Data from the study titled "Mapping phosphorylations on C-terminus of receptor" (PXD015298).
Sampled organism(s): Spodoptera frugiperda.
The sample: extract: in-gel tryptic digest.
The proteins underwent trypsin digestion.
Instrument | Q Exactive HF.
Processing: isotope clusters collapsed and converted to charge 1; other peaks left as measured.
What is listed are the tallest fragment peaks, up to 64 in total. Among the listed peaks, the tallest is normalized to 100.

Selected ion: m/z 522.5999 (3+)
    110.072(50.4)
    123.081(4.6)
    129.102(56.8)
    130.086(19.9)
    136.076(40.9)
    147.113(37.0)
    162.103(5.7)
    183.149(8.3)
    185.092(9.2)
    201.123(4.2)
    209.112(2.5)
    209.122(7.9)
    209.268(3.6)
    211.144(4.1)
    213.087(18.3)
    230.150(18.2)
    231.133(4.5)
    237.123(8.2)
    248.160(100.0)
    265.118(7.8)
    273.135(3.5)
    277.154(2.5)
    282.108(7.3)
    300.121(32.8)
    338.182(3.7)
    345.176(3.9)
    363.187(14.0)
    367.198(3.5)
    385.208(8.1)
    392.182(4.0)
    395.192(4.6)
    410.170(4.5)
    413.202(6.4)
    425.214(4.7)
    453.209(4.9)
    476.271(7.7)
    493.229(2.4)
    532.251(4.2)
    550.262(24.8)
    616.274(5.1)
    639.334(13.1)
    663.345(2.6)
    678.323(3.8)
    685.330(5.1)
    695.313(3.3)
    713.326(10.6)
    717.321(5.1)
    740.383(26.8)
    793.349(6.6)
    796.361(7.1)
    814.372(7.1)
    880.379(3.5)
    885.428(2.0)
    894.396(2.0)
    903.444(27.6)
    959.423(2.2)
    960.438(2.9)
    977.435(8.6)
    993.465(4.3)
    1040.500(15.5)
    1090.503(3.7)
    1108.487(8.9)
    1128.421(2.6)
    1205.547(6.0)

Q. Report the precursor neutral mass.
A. Mass (neutral) 1564.778 Da, computed as (m/z − 1.00728) × 3.

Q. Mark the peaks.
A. {"110.072": "immonium H", "129.102": "y(1)-H2O+", "130.086": "y(1)-NH3+", "136.076": "immonium Y", "147.113": "y(1)+", "183.149": "a(2)+", "185.092": "int(PD-CO)", "201.123": "int(SL)", "211.144": "b(2)+", "213.087": "int(PD)", "230.150": "y(2)-H2O+", "231.133": "y(2)-NH3+", "237.123": "int(YT-CO)", "248.160": "y(2)+", "265.118": "int(YT)", "277.154": "int(YL)", "282.108": "int(PDS-H2O)", "300.121": "int(PDS)", "338.182": "int(SLH)", "345.176": "y(3)-H2O+", "363.187": "y(3)+", "385.208": "a(4)+", "392.182": "int(YLD)", "395.192": "b(4)-H2O+", "413.202": "b(4)+", "453.209": "int(DSLH)", "476.271": "y(4)+", "493.229": "int(TYLD)", "550.262": "int(PDSLH)", "639.334": "y(5)+", "663.345": "b(6)+", "678.323": "y(11)++", "713.326": "int(PDSLHY)", "740.383": "y(6)+", "885.428": "y(7)-H2O+", "903.444": "y(7)+", "1040.500": "y(8)+"}

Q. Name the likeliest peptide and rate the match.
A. LPDSLHYTYLDTK 99%

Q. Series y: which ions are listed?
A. y1, y2, y3, y4, y5, y6, y7, y8 and y11.

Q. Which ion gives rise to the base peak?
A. The peak at m/z 248.160 is y(2)+: the last 2 residues (TK), charge 1+.